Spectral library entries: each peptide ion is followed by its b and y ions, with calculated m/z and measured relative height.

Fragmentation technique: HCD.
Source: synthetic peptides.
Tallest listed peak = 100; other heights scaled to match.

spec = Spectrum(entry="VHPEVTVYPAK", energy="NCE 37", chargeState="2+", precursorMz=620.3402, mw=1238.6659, peaks=[(147.113,11.9,"y_1"),(218.150,8.2,"y_2"),(237.135,100.0,"b_2"),(315.203,44.7,"y_3"),(334.187,0.8,"b_3"),(463.243,2.2,"b_8(2+)"),(478.266,30.0,"y_4"),(502.277,3.3,"y_9(2+)"),(547.287,0.3,"b_10(2+)"),(562.298,3.3,"b_5"),(570.806,1.8,"y_10(2+)"),(577.334,4.0,"y_5"),(663.346,3.7,"b_6"),(678.382,5.4,"y_6"),(762.414,2.3,"b_7"),(777.451,5.1,"y_7"),(906.493,3.0,"y_8"),(925.478,1.6,"b_8"),(1003.546,20.7,"y_9")])

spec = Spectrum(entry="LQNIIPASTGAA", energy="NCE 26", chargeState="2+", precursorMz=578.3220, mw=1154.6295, peaks=[(161.092,9.4,"y_2"),(218.114,5.3,"y_3"),(242.150,11.5,"b_2"),(356.193,16.6,"b_3"),(469.277,58.1,"b_4"),(574.283,100.0,"y_7"),(582.361,27.7,"b_5"),(687.367,9.1,"y_8")])

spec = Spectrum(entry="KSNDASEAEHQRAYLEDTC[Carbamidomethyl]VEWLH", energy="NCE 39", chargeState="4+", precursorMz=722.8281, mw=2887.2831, peaks=[(156.077,100.0,"y_1"),(216.134,1.3,"b_2"),(269.161,23.0,"y_2"),(330.177,2.2,"b_3"),(342.179,3.8,"y_5(2+)"),(445.204,6.4,"b_4"),(451.876,2.8,"b_12(3+)"),(455.240,8.5,"y_3"),(475.555,2.2,"b_13(3+)"),(516.241,2.0,"b_5"),(529.910,2.0,"b_14(3+)"),(584.283,7.4,"y_4"),(603.273,2.5,"b_6"),(648.961,3.5,"b_17(3+)"),(677.311,2.6,"b_12(2+)"),(683.351,5.2,"y_5"),(712.829,4.4,"b_13(2+)"),(732.316,4.0,"b_7"),(794.361,4.3,"b_14(2+)"),(803.353,2.0,"b_8"),(843.382,3.4,"y_6"),(850.903,3.6,"b_15(2+)"),(915.424,3.8,"b_16(2+)"),(932.396,3.0,"b_9"),(972.938,5.6,"b_17(2+)"),(1023.462,1.6,"b_18(2+)"),(1103.477,1.5,"b_19(2+)")])

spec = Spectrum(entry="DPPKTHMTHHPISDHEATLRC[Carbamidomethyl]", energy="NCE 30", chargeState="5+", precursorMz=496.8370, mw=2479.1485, peaks=[(179.048,54.0,"y_1"),(213.087,14.0,"b_2"),(335.150,27.4,"y_2"),(433.543,69.9,"y_11(3+)"),(443.714,22.0,"y_7(2+)"),(448.234,45.4,"y_3"),(479.230,12.9,"y_12(3+)"),(544.743,68.5,"y_9(2+)"),(549.281,78.4,"y_4"),(601.285,18.6,"y_10(2+)"),(602.279,18.7,"y_15(3+)"),(620.318,100.0,"y_5"),(649.812,88.1,"y_11(2+)"),(724.346,15.1,"y_18(3+)"),(740.362,27.2,"b_13(2+)"),(749.361,50.8,"y_6")])

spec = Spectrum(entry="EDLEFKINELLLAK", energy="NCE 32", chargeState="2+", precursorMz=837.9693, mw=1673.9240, peaks=[(147.113,51.5,"y_1"),(218.150,100.0,"y_2"),(245.077,70.4,"b_2"),(331.234,63.6,"y_3"),(358.161,45.6,"b_3"),(444.318,29.4,"y_4"),(487.203,40.8,"b_4"),(521.337,15.2,"y_9(2+)"),(557.402,17.9,"y_5"),(559.772,17.6,"b_9(2+)"),(594.871,33.1,"y_10(2+)"),(616.314,18.8,"b_10(2+)"),(634.272,19.1,"b_5"),(659.392,14.1,"y_11(2+)"),(672.856,8.3,"b_11(2+)"),(686.445,10.0,"y_6"),(715.935,50.9,"y_12(2+)"),(762.367,9.0,"b_6"),(773.448,16.6,"y_13(2+)"),(800.488,59.7,"y_7"),(875.451,29.8,"b_7"),(913.572,84.1,"y_8"),(989.494,8.0,"b_8"),(1041.667,65.2,"y_9"),(1118.536,32.1,"b_9"),(1188.735,58.7,"y_10"),(1231.620,33.4,"b_10"),(1317.778,17.4,"y_11"),(1344.705,23.0,"b_11"),(1457.789,6.0,"b_12")])